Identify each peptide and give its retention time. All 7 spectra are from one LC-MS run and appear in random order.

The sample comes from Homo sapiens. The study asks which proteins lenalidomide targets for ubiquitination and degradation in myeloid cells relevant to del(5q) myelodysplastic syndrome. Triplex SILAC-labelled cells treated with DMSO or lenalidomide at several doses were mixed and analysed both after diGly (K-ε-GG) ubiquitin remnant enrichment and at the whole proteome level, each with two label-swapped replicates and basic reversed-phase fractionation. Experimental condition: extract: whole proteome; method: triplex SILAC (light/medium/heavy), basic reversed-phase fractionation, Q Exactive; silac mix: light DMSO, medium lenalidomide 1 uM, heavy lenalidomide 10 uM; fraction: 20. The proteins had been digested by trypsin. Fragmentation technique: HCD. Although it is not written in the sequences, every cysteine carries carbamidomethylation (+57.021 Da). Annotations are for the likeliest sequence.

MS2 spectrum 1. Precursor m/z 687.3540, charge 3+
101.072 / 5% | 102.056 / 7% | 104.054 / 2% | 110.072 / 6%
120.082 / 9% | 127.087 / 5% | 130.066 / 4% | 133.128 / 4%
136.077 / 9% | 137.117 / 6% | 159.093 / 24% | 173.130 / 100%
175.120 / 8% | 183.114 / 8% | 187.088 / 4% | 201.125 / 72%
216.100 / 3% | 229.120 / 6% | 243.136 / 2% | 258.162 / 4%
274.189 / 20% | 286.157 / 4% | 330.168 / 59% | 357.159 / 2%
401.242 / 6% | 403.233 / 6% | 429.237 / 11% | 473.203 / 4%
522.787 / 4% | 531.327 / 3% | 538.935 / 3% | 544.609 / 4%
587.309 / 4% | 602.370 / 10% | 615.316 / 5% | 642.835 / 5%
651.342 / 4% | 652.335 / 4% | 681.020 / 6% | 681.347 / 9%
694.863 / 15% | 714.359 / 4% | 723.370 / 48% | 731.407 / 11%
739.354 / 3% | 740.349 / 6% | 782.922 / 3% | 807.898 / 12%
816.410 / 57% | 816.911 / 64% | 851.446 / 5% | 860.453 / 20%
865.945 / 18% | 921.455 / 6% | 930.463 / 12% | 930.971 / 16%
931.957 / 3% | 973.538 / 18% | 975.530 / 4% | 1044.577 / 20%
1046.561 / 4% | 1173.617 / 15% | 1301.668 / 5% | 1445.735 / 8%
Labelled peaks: {"immonium Q": 101.072, "immonium E": 102.056, "immonium W": 159.093, "a2": 173.130, "y1": 175.120, "b2-H2O": 183.114, "b2": 201.125, "internal SQ": 216.100, "internal EV": 229.120, "internal LE": 243.136, "internal VW-CO": 258.162, "y2": 274.189, "internal VW": 286.157, "b3": 330.168, "a4": 401.242, "y3": 403.233, "b4": 429.237, "y9(2+)": 522.787, "y4": 531.327, "y10(2+)": 587.309, "y5": 602.370, "b5": 615.316, "y11-NH3(2+)": 642.835, "y11(2+)": 651.342, "prec-H2O(3+)": 681.347, "y12(2+)": 694.863, "y13-H2O(2+)": 714.359, "y13(2+)": 723.370, "y6": 731.407, "y14-NH3(2+)": 807.898, "y14(2+)": 816.410, "y14(2+) 13C": 816.911, "y7": 860.453, "y15(2+)": 865.945, "y16-H2O(2+)": 921.455, "y16(2+)": 930.463, "y16(2+) 13C": 930.971, "y8": 973.538, "y9": 1044.577, "y10": 1173.617, "y11": 1301.668, "y13": 1445.735}
Likeliest peptide: SLEVWGSQEALEEAKEVR - 0.99
Retention time: 64.5 min

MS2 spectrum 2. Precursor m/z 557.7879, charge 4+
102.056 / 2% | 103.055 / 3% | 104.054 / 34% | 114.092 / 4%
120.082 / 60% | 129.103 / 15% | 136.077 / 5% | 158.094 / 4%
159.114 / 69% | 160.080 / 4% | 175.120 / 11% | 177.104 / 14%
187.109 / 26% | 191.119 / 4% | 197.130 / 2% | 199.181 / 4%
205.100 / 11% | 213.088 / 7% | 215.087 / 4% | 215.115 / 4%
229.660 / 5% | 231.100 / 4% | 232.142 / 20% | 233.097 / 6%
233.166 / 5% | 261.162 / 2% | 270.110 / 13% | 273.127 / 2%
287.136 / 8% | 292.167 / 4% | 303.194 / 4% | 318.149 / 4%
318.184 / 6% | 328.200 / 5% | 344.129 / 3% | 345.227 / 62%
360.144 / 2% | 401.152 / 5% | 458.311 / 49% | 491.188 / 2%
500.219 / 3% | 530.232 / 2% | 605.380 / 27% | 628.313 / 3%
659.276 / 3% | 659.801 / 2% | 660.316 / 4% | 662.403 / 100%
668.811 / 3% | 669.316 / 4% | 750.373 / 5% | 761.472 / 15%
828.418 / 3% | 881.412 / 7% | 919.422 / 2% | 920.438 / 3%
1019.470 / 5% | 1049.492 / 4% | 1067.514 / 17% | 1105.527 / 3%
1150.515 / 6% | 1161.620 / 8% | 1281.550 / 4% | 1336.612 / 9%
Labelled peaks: {"immonium E": 102.056, "immonium M": 104.054, "immonium F": 120.082, "immonium Y": 136.077, "y1-NH3": 158.094, "a2": 159.114, "y1": 175.120, "internal GF-CO": 177.104, "b2": 187.109, "internal VP": 197.130, "internal GF": 205.100, "internal PD": 213.088, "internal MT-H2O": 215.087, "y2-NH3": 215.115, "y4(2+)": 229.660, "internal TE": 231.100, "y2": 232.142, "internal MT": 233.097, "internal FI-CO": 233.166, "internal FI": 261.162, "internal PDG": 270.110, "internal YK": 292.167, "y5(2+)": 303.194, "b3": 318.149, "internal GFI": 318.184, "y3-NH3": 328.200, "y3": 345.227, "internal TEE": 360.144, "internal PDGM": 401.152, "y4": 458.311, "internal PDGMV": 500.219, "b5-H2O": 530.232, "y5": 605.380, "b6-H2O": 659.276, "b12-H2O(2+)": 659.801, "y6": 662.403, "b12(2+)": 668.811, "b12(2+) 13C": 669.316, "y7": 761.472, "b9": 1067.514, "y11": 1161.620, "b12": 1336.612}
Likeliest peptide: SVMTEEYKVPDGMVGFIIGR - 0.99
Retention time: 84.1 min

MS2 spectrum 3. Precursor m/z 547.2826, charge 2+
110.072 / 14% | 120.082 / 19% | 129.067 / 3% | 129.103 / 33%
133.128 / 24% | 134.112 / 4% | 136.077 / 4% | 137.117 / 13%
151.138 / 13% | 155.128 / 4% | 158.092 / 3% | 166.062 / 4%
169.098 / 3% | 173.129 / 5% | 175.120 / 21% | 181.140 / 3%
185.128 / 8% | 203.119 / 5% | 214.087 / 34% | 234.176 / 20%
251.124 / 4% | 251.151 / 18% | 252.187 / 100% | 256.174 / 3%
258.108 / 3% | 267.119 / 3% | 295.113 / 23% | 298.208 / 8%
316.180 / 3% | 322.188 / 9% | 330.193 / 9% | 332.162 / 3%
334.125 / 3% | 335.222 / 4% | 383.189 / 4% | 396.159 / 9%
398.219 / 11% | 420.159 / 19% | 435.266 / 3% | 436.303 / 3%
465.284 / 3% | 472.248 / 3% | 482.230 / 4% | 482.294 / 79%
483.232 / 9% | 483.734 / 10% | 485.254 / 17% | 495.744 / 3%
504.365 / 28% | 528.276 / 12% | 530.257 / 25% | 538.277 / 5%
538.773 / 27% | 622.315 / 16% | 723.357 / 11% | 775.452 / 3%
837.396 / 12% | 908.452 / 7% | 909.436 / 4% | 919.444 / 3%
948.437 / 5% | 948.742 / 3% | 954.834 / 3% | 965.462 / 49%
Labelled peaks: {"immonium H": 110.072, "immonium F": 120.082, "immonium Y": 136.077, "y1-NH3": 158.092, "b2-NH3": 169.098, "y1": 175.120, "y2": 322.188, "b5": 472.248, "y8(2+)": 483.232, "y8(2+) 13C": 483.734, "y3": 485.254, "prec-H2O(2+)": 538.277, "prec-NH3(2+)": 538.773, "y4": 622.315, "y5": 723.357, "y6": 837.396, "y7": 908.452, "b8": 919.444, "y8-NH3": 948.437, "y8": 965.462}
Likeliest peptide: KGANTHYFR - 0.99
Retention time: 15.0 min

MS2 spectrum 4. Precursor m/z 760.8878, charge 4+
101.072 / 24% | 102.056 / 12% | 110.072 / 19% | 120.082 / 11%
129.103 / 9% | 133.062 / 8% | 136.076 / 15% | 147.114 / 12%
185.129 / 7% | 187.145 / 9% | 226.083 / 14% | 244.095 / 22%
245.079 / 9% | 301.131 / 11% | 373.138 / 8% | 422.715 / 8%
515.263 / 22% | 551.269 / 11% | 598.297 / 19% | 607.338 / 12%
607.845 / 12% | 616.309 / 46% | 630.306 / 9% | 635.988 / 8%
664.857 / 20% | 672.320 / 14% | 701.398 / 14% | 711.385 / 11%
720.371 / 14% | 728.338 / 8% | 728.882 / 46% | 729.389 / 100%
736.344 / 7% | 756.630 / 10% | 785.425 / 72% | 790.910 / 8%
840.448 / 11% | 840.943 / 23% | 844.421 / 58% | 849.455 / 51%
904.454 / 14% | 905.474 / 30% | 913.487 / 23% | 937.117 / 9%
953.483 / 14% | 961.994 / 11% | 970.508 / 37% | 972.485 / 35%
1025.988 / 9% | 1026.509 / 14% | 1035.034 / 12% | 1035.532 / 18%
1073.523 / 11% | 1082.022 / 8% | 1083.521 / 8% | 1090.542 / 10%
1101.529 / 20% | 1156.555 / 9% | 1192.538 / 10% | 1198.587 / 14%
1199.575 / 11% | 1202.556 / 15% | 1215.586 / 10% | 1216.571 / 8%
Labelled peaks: {"immonium Q": 101.072, "a1": 102.056, "y1-H2O": 129.103, "y1": 147.114, "internal DQ": 244.095, "internal DQE": 373.138, "b7(2+)": 422.715, "b4": 515.263, "b9(2+)": 551.269, "b5-H2O": 598.297, "y10(2+)": 607.338, "y10(2+) 13C": 607.845, "b5": 616.309, "y11(2+)": 664.857, "b11(2+)": 672.320, "y6": 701.398, "b6-H2O": 711.385, "y12-NH3(2+)": 720.371, "y12(2+)": 728.882, "b6": 729.389, "b12(2+)": 736.344, "prec-NH3(4+)": 756.630, "y13(2+)": 785.425, "y14-H2O(2+)": 840.448, "y14-NH3(2+)": 840.943, "b7": 844.421, "y14(2+)": 849.455, "y15(2+)": 913.487, "y16-NH3(2+)": 961.994, "y16(2+)": 970.508, "b8": 972.485, "b17-H2O(2+)": 1025.988, "y17-NH3(2+)": 1026.509, "y17(2+)": 1035.034, "y17(2+) 13C": 1035.532, "a9": 1073.523, "b9-H2O": 1083.521, "y18-NH3(2+)": 1090.542, "b9": 1101.529, "y19(2+)": 1156.555, "b10": 1215.586}
Likeliest peptide: ERTQTLDQENQQLQDQLRDAQQQVK - 0.99
Retention time: 54.6 min

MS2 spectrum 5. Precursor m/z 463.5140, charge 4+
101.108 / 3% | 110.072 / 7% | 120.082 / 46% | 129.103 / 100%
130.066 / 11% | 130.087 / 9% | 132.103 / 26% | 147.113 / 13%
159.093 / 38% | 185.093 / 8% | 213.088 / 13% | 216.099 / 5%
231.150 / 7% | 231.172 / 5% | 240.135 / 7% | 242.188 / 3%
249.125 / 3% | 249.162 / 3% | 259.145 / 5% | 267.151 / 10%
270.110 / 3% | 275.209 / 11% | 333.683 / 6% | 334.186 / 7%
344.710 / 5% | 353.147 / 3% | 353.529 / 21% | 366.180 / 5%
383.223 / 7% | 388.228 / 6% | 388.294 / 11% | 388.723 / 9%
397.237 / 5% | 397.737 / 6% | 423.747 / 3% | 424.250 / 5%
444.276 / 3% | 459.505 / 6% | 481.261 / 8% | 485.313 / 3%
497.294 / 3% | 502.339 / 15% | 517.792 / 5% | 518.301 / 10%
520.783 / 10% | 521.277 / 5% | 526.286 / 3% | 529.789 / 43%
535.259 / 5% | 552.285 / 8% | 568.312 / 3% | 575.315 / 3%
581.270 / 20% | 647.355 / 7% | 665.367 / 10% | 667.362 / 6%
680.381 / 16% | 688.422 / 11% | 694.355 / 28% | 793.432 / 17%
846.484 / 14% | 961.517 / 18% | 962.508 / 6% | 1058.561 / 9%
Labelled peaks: {"a1": 101.108, "immonium F": 120.082, "y1-H2O": 129.103, "y1-NH3": 130.087, "y1": 147.113, "immonium W": 159.093, "internal PD-CO": 185.093, "internal PD": 213.088, "internal KL": 242.188, "b2-NH3": 259.145, "internal PDG": 270.110, "y2": 275.209, "y5(2+)": 344.710, "y9(3+)": 353.529, "b6-H2O(2+)": 388.228, "y3": 388.294, "b6-NH3(2+)": 388.723, "b6(2+)": 397.237, "y7(2+)": 423.747, "y8(2+)": 481.261, "y4-NH3": 485.313, "y4": 502.339, "internal FEKL": 518.301, "y9-H2O(2+)": 520.783, "y9-NH3(2+)": 521.277, "b13(3+)": 526.286, "y9(2+)": 529.789, "b4-NH3": 535.259, "b4": 552.285, "b5": 680.381, "y5": 688.422, "y7": 846.484, "y8": 961.517, "y9": 1058.561}
Likeliest peptide: KFFEKLPDGTWNLKK - 0.99
Retention time: 52.2 min

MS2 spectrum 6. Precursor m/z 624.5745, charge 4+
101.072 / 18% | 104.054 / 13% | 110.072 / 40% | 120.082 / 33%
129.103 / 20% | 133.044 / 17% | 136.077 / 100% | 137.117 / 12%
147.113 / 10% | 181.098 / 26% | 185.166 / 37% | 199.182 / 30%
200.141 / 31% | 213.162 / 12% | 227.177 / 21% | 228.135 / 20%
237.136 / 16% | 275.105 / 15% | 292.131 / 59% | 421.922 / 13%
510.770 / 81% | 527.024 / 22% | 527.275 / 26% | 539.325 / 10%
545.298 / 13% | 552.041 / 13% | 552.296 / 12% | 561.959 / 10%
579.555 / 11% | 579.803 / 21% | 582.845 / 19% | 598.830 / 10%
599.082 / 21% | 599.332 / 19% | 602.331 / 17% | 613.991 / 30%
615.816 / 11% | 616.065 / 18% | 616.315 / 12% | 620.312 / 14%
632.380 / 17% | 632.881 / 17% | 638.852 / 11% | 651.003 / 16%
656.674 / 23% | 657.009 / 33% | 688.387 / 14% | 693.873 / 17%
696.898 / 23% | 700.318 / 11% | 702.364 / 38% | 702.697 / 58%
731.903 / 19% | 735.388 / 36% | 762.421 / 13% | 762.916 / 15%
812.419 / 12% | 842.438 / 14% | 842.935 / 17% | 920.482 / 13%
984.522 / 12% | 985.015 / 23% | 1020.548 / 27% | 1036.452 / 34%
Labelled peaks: {"immonium Q": 101.072, "immonium M": 104.054, "immonium H": 110.072, "immonium C(cam)": 133.044, "immonium Y": 136.077, "b2-NH3": 275.105, "b2": 292.131, "y10(3+)": 421.922, "y17(4+)": 527.024, "y17(4+) 13C": 527.275, "y8(2+)": 539.325, "y13(3+)": 561.959, "y9(2+)": 582.845, "y15(3+)": 613.991, "prec-NH3(4+)": 620.312, "y10(2+)": 632.380, "y10(2+) 13C": 632.881, "y16(3+)": 656.674, "y16(3+) 13C": 657.009, "y11-NH3(2+)": 688.387, "y11(2+)": 696.898, "y17(3+)": 702.364, "y17(3+) 13C": 702.697, "y18(3+)": 735.388, "y12(2+)": 762.421, "y12(2+) 13C": 762.916, "y13(2+)": 842.438, "y13(2+) 13C": 842.935, "y15(2+)": 920.482, "y16(2+)": 984.522, "y16(2+) 13C": 985.015}
Likeliest peptide: YQVHQGVCMEVSPLRPRPWR - 0.99
Retention time: 51.0 min

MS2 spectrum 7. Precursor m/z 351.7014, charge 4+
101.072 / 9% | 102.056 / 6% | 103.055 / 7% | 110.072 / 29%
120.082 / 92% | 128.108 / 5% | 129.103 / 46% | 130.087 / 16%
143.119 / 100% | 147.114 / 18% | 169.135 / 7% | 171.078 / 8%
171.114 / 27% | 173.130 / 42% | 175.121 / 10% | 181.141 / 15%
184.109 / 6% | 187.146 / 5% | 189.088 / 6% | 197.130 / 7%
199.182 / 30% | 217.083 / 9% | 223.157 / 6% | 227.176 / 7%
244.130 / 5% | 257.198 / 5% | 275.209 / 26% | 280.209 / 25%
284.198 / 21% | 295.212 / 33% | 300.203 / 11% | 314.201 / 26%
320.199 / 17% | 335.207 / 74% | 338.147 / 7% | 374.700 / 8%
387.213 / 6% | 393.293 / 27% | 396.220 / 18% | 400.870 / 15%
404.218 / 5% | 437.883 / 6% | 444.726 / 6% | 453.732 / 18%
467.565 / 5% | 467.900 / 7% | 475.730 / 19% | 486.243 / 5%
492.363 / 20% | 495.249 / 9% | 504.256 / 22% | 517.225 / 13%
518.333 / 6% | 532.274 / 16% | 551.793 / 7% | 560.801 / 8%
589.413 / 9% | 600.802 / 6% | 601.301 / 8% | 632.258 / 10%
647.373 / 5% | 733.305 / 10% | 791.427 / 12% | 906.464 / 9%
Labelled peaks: {"immonium E": 102.056, "y1-H2O": 129.103, "y1-NH3": 130.087, "a2": 143.119, "y1": 147.114, "b2": 171.114, "y2-H2O": 257.198, "y2": 275.209, "b3": 284.198, "y7-H2O(2+)": 387.213, "y7(2+)": 396.220, "y8-H2O(2+)": 444.726, "y8(2+)": 453.732, "y9-H2O(2+)": 495.249, "y9(2+)": 504.256, "y4": 518.333, "y10-H2O(2+)": 551.793, "y10(2+)": 560.801, "y5": 647.373, "y7": 791.427, "y8": 906.464}
Likeliest peptide: GILLTDGSEKDKK - 0.99
Retention time: 24.9 min